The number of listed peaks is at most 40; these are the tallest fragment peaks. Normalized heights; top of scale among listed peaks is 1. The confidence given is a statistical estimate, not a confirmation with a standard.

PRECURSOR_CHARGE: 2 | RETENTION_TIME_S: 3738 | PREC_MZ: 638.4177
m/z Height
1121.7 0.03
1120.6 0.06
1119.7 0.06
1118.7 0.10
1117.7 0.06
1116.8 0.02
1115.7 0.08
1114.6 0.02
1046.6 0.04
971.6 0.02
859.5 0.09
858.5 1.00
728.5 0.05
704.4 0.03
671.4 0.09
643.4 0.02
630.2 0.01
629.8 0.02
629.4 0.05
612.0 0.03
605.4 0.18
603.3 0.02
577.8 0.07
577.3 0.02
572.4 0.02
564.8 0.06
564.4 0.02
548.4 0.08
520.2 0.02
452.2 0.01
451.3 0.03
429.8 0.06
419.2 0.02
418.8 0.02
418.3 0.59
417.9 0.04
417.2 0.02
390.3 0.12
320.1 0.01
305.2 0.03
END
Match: [TMTpro]-LPGVGPK[TMTpro] (secure)
Formula: C47[13C]14H104N10[15N]4O14
Monoisotopic mass: 1274.8208 Da
Error: +0.1 ppm
Share of listed intensity explained: 71%
From protein: Recombination protein RecR (recR, A0A291QCF3)
Species: Streptomyces formicae
Fragment matches: [(390.3, "a1"), (418.3, "b1"), (429.8, "y6(2+)"), (451.3, "y1"), (548.4, "y2"), (605.4, "y3"), (629.4, "prec-H2O(2+)"), (671.4, "b4"), (704.4, "y4"), (728.5, "b5"), (858.5, "y6"), (859.5, "y6+i")]

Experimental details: Source species: Streptomyces formicae. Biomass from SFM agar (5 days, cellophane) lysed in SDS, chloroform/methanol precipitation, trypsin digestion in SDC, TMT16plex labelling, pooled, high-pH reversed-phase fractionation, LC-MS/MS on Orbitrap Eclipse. Sample details: material: whole-cell biomass; medium: SFM agar; time: 5 days growth. Protease: trypsin. These are CID spectra acquired on Orbitrap Eclipse. Expect fragment mass errors of up to 0.5 m/z.